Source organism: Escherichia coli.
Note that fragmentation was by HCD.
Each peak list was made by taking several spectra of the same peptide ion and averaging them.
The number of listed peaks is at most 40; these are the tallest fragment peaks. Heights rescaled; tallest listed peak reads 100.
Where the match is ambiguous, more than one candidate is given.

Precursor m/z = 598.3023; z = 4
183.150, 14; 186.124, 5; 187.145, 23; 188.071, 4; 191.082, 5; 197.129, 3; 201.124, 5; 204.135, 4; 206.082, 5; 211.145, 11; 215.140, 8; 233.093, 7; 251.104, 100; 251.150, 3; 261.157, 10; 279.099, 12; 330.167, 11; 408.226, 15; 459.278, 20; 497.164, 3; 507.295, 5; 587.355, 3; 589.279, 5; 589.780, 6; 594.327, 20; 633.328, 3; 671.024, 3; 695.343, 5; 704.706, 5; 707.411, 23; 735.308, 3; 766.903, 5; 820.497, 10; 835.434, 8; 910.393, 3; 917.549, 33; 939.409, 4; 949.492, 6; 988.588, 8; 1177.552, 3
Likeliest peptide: DYTLDIHDEDGKAPLLSVFGGK
Probability: 0.99
Other possibilities: n/a
PTMs: none
Chemical formula: C107H164N26O36
Intensity explained: 88%
Order not shown by the fragments: D1-Y2, D5-I6, D8-D10, G11-K12, G21-K22
Peaks accounted for:
183.150, 14 internal-PL-CO; 186.124, 5 y2-H2O; 187.145, 23 internal-TL-CO; 188.071, 4 unassigned; 191.082, 5 unassigned; 197.129, 3 internal-TL-H2O; 201.124, 5 internal-LS; 204.135, 4 y2; 206.082, 5 unassigned; 211.145, 11 internal-PL; 215.140, 8 internal-TL; 233.093, 7 unassigned; 251.104, 100 a2; 251.150, 3 internal-IH; 261.157, 10 y3; 279.099, 12 b2; 330.167, 11 internal-TLD; 408.226, 15 y4; 459.278, 20 y9(2+); 497.164, 3 internal-HDED; 507.295, 5 y5; 587.355, 3 y12(2+); 589.279, 5 unassigned; 589.780, 6 unassigned; 594.327, 20 y6; 633.328, 3 y18(3+); 671.024, 3 y19(3+); 695.343, 5 unassigned; 704.706, 5 y20(3+); 707.411, 23 y7; 735.308, 3 unassigned; 766.903, 5 y15(2+); 820.497, 10 y8; 835.434, 8 y16(2+); 910.393, 3 unassigned; 917.549, 33 y9; 939.409, 4 unassigned; 949.492, 6 y18(2+); 988.588, 8 y10; 1177.552, 3 unassigned